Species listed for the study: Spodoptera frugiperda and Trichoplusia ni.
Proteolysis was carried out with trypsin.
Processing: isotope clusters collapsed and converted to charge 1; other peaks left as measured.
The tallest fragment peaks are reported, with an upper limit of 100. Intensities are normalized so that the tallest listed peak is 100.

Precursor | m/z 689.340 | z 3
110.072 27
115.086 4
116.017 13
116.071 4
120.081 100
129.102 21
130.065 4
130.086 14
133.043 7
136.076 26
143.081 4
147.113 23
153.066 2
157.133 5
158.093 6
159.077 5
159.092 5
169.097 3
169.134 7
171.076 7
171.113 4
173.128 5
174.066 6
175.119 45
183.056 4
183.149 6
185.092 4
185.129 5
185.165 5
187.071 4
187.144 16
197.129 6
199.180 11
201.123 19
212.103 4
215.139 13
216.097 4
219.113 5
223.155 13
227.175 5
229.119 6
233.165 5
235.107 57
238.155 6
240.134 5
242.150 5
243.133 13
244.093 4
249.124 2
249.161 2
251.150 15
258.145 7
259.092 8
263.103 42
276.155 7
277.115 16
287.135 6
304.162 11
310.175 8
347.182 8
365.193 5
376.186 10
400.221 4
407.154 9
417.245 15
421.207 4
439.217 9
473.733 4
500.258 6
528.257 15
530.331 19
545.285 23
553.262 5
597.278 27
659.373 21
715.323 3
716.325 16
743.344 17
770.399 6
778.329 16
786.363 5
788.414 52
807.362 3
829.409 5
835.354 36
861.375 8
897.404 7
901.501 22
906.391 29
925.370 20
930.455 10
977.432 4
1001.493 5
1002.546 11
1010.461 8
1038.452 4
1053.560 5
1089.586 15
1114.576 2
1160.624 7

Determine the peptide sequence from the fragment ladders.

Precursor m/z 689.340 at 3+ works out to 2064.998 Da neutral mass.

y-ion series, C-terminus onward, starting at 19.018 (water plus a proton):
y1 175.119: +156.101 = R
y2 304.162: +129.043 = E
y3 417.245: +113.083 = L/I
y4 530.331: +113.086 = L/I
y5 659.373: +129.042 = E
y6 788.414: +129.041 = E
y7 901.501: +113.087 = L/I
y8 1002.546: +101.045 = T
y9 1089.586: +87.040 = S
y10 1160.624: +71.038 = A
Spacing between the final y ion and MH+: 905.38 = an unresolved gap

b series from the N-terminal end, starting value H+ (1.007):
b2 251.150: +250.143 = perhaps H + L/I (order unknown)
b3 365.193: +114.043 = N
b4 528.257: +163.064 = Y
b6 835.354: +307.097 = perhaps C(+57.02) + F (order unknown)
b7 906.391: +71.037 = A
b8 977.432: +71.041 = A

Result: {250.143}NY{307.097}AASTLEELLER, incomplete where a mass is shown. L stands for leucine or isoleucine, which have the same mass.

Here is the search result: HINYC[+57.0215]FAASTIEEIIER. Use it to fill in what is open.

The gap of 250.143 is HI, calculated 250.143.
The gap of 307.097 is C[+57.0215]F, calculated 307.099.
Total: 2064.994 Da calculated, 2064.998 Da from the precursor.

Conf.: 99%
Assigned peaks: immonium F (120.081) | y(6) (788.414) | y(1) (175.119) | b(6) (835.354) | b(7) (906.391) | immonium H (110.072) | immonium Y (136.076) | y(7) (901.501) | y(5) (659.373) | y(4) (530.331) | internal-TI-CO (187.144) | y(9) (1089.586) | b(2) (251.150) | b(4) (528.257) | y(3) (417.245) | a(2) (223.155) | internal-IE (243.133) | internal-TI (215.139) | y(2) (304.162) | y(8) (1002.546) | internal-II-CO (199.180) | internal-EE (259.092) | b(3)-H2O (347.182) | y(10) (1160.624) | immonium C(cam) (133.043) | internal-TI-H2O (197.129) | y(1)-NH3 (158.093) | y(2)-NH3 (287.135) | y(6)-H2O (770.399) | b(3) (365.193) | internal-FA (219.113) | internal-II (227.175) | internal-AS (159.077) | internal-AA (143.081) | internal-AA-CO (115.086) | y(3)-NH3 (400.221) | b(8) (977.432) | a(6) (807.362)